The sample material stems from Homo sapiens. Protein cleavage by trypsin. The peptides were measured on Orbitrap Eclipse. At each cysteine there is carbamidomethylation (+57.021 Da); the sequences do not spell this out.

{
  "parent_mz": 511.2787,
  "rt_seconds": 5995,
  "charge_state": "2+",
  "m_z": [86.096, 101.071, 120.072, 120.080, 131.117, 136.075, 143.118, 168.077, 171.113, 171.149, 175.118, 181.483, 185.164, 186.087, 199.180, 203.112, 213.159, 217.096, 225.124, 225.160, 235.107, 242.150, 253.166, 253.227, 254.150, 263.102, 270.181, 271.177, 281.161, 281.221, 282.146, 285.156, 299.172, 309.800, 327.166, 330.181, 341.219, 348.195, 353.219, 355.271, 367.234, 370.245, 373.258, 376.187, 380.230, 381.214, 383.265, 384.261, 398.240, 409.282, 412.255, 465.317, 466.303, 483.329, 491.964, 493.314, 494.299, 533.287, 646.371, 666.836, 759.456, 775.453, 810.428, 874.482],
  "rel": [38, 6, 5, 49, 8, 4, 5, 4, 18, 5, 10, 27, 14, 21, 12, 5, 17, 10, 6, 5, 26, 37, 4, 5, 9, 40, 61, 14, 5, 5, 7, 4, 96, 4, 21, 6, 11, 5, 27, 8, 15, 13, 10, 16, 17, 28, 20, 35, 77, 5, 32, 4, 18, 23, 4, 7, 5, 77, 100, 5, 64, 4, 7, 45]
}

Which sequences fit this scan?
FDILCVVR
How sure: secure, 99%

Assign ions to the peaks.
86.096 (Imm-L/I), 120.080 (Imm-F), 175.118 (y1), 235.107 (a2), 263.102 (b2), 348.195 (a3), 373.258 (y3), 376.187 (b3), 380.230 (y6 2+), 533.287 (y4), 646.371 (y5), 759.456 (y6), 874.482 (y7)

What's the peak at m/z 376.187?
That peak, m/z 376.187, is b3: the first 3 residues (FDI), charge 1+.

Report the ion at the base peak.
m/z 646.371 is assigned as y5, that is, the last 5 residues (LCVVR), charge 1+.